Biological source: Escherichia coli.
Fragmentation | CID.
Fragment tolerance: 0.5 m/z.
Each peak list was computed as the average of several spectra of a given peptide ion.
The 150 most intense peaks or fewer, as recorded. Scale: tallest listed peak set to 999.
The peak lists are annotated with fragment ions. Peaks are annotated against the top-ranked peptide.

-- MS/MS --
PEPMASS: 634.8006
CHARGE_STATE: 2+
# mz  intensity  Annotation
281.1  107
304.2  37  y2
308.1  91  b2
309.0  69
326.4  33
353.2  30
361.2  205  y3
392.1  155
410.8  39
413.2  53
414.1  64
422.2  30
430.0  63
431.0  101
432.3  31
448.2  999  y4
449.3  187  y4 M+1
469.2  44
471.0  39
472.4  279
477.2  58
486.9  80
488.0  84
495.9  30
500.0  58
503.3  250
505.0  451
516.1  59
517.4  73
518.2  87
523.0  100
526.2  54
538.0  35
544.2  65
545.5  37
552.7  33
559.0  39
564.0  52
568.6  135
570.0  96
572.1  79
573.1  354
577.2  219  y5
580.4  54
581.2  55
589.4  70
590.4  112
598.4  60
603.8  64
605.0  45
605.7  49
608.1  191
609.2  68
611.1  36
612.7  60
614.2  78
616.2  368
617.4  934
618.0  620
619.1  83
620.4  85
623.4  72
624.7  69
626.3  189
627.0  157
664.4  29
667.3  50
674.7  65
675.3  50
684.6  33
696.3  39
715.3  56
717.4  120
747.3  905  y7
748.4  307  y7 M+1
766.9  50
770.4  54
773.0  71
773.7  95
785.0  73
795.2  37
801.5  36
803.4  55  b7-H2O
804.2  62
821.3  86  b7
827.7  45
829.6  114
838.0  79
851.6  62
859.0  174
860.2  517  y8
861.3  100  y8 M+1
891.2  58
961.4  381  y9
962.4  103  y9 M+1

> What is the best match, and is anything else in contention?
C[Carbamidomethyl]FTLIGESGER - high

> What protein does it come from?
Guanosine-inosine kinase (gsk, P0AEW6), residues 152 to 162.